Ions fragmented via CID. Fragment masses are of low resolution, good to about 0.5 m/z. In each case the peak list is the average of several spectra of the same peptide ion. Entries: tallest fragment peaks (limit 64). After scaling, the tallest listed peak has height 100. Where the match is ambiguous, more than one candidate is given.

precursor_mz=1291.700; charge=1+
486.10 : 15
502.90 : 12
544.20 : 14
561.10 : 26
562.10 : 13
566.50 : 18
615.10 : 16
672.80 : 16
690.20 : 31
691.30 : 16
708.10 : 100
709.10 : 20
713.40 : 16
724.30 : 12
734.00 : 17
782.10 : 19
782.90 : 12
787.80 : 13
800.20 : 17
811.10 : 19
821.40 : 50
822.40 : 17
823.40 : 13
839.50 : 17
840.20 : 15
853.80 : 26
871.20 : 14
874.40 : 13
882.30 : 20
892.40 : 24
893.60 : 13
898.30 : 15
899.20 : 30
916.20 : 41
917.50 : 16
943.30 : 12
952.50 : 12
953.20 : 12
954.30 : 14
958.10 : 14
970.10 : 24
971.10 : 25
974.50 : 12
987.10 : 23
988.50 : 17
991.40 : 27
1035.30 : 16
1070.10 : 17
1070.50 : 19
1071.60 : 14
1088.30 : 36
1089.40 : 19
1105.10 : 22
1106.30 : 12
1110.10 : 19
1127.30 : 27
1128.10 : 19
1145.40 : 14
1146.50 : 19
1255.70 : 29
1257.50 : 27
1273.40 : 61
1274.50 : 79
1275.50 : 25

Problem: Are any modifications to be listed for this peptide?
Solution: No.

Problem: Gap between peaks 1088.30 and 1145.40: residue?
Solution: For a gap of 57.10, the match is glycine (G), with residue mass 57.02.

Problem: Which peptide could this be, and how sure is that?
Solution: VSNVAIFNAATGK
How sure: 0.99

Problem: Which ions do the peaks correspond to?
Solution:
- 708.10: y7
- 1274.50: p-NH3
- 1273.40: p-H2O
- 821.40: y8
- 916.20: b9
- 1088.30: b11
- 690.20: y7-H2O
- 991.40: y10
- 1127.30: b12-H2O
- 561.10: y6
- 892.40: y9
- 709.10: y7 M+1
- 1070.50: b11-H2O
- 1089.40: b11 M+1
- 822.40: y8 M+1
- 691.30: y7-H2O M+1
- 898.30: b9-H2O
- 1145.40: b12
- 1071.60: b11-H2O M+1
- 893.60: y9 M+1
- 562.10: y6 M+1

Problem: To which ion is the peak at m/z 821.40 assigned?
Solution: The annotation at m/z 821.40 is y8, which stands for the last 8 residues (IFNAATGK), charge 1+.